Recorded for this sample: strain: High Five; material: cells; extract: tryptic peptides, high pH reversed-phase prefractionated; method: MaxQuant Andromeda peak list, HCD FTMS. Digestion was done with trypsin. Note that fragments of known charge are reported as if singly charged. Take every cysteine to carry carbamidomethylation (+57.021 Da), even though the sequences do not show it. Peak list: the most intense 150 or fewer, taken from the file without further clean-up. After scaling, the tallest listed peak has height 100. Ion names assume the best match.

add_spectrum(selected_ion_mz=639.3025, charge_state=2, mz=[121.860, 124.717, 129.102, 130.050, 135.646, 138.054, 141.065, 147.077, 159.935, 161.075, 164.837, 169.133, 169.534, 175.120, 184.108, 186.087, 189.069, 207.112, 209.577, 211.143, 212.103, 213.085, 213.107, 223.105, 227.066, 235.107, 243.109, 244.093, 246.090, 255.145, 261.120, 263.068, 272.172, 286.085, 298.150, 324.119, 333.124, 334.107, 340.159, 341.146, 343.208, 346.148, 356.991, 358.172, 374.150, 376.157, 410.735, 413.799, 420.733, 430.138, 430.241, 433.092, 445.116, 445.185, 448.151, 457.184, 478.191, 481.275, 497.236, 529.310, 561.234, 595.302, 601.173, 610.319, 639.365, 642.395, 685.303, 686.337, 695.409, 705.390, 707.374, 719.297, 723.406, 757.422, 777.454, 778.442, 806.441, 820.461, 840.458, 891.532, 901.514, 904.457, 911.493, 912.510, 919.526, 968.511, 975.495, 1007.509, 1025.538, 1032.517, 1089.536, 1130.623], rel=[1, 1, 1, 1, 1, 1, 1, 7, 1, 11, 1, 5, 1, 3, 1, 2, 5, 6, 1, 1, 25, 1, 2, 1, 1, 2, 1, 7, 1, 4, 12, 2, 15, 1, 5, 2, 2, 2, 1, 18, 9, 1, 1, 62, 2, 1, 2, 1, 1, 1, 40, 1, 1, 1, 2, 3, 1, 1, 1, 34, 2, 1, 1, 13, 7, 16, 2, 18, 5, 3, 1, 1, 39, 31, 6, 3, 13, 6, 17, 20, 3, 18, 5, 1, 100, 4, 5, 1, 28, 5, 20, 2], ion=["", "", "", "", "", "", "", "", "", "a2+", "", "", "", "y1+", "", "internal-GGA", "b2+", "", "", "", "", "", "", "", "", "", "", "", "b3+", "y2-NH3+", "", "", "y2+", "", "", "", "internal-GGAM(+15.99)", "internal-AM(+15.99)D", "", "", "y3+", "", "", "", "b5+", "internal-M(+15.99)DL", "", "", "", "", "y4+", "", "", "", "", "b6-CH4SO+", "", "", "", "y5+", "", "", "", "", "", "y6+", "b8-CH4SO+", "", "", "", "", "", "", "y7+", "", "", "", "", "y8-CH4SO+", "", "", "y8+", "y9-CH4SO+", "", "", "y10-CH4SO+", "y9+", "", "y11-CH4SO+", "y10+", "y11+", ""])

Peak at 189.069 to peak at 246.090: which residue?
Between the peaks lies a gap of 57.021, matching glycine (G), for which the residue mass is 57.021.

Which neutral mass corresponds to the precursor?
Result 1276.590 Da; calc: (m/z − 1.00728) × 2.

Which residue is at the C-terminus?
R = arginine.

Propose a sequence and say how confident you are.
GMGGAM(+15.99)DLVSAPR
Estimated confidence: very high

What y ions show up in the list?
y1, y2, y3, y4, y5, y6, y7, y8, y9, y10 and y11.

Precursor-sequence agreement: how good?
Referenced to the computed m/z of 639.3025, the error is 0.0 ppm.